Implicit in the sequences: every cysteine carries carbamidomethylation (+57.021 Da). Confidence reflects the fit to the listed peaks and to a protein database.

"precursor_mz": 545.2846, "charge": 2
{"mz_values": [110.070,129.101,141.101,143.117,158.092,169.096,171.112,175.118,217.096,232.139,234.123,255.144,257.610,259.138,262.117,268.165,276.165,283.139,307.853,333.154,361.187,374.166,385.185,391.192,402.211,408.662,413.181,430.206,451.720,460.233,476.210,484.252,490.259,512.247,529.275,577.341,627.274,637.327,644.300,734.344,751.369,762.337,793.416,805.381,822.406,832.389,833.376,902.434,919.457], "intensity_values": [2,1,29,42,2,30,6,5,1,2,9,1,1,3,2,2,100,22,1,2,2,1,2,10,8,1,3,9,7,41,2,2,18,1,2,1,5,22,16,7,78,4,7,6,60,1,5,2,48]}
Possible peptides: {"GIPANFVDTR": "99%"}
Mods: none
Precursor mass error: -6.2 ppm
Matched intensity: 92%
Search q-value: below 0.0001
From protein: Aspartate kinase (Fjoh_1494, A5FJU6)
Residues: 129-138
Precursor neutral mass: 1088.555 Da
Stretches of unproven order: G1-I2
Annotated peaks:
175.118	y1
276.165	y2
391.192	y3
490.259	y4
637.327	y5
751.369	y6
822.406	y7
919.457	y8
460.233	y8(2+)
171.112	b2
268.165	b3
158.092	y1-17
259.138	y2-17
374.166	y3-17
734.344	y6-17
805.381	y7-17
902.434	y8-17
451.720	y8-17(2+)
143.117	a2
141.101	internal-PA-28
169.096	internal-PA
234.123	internal-NF-28
262.117	internal-NF
283.139	internal-PAN
333.154	internal-ANF
361.187	internal-NFV
430.206	internal-PANF
476.210	internal-NFVD
529.275	internal-PANFV
644.300	internal-PANFVD

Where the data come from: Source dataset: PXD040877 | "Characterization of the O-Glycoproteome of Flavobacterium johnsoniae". The biological material was derived from Flavobacterium johnsoniae UW101. The sample: strain: UW101; material: soluble fraction; extract: SDS-PAGE gel bands, trypsin digest. Enzyme used for proteolysis: trypsin. Measured on Orbitrap Fusion Lumos.